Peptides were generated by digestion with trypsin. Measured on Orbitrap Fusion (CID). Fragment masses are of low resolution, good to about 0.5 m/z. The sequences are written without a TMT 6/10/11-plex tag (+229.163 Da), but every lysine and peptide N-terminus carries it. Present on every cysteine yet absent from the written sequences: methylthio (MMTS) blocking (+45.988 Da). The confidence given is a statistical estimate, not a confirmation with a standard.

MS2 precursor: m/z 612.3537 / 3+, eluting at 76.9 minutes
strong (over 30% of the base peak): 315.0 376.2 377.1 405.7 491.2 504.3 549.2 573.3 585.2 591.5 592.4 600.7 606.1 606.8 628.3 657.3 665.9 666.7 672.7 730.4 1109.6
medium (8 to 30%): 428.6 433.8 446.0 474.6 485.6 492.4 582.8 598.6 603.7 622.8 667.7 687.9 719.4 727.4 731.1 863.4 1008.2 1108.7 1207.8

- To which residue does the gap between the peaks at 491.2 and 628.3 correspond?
  With a residue mass of 137.1, histidine (H) matches the gap of 137.1.

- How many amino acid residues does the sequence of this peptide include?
  Residue count: 11.

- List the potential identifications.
  1. YVLNFLEVHDK, confident, 99%

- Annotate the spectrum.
  376.2 -> y(1); 491.2 -> y(2); 628.3 -> y(3); 672.7 -> y(9)(2+) or b(9)(2+); 730.4 -> b(10)(2+); 719.4 -> b(4); 433.8 -> b(5)(2+); 1207.8 -> b(8); 1108.7 -> b(7); 428.6 -> y(5)(2+); 485.6 -> y(6)(2+); 727.4 -> y(4)